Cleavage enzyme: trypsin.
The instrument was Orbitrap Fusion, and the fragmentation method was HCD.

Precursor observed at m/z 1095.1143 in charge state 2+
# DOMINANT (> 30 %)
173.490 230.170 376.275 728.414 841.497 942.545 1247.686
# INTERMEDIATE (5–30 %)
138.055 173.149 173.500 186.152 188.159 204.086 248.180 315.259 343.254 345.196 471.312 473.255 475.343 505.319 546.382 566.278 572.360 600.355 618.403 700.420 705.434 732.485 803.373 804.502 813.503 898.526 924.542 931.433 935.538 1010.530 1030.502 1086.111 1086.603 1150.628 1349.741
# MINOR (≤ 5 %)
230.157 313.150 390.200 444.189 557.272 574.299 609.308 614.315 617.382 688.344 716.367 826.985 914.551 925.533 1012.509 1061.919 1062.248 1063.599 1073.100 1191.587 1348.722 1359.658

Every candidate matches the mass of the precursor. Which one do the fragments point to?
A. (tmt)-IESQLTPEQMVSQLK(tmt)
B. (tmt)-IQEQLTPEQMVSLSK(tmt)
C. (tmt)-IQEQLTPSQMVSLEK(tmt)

Answer: C ((tmt)-IQEQLTPSQMVSLEK(tmt)).

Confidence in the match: almost certain
Peaks accounted for: tag ion = 230.17, y1 = 376.28, b4 = 728.41, b5 = 841.50, b6 = 942.55, y9 = 1247.69, b1 = 343.25, b3 = 600.36, y4 = 705.43, a1 = 315.26, b2 = 471.31, y2 = 505.32, a3 = 572.36, y3 = 618.40, a4 = 700.42, y5 = 804.50, p-NH3++ = 1086.60, y6 = 935.54, a5 = 813.50, p-H2O++ = 1086.11, b6-H2O = 924.54, y8 = 1150.63, y10 = 1348.72, int. PSQM = 444.19, a6 = 914.55, int. PSQ = 313.15, y7 = 1063.60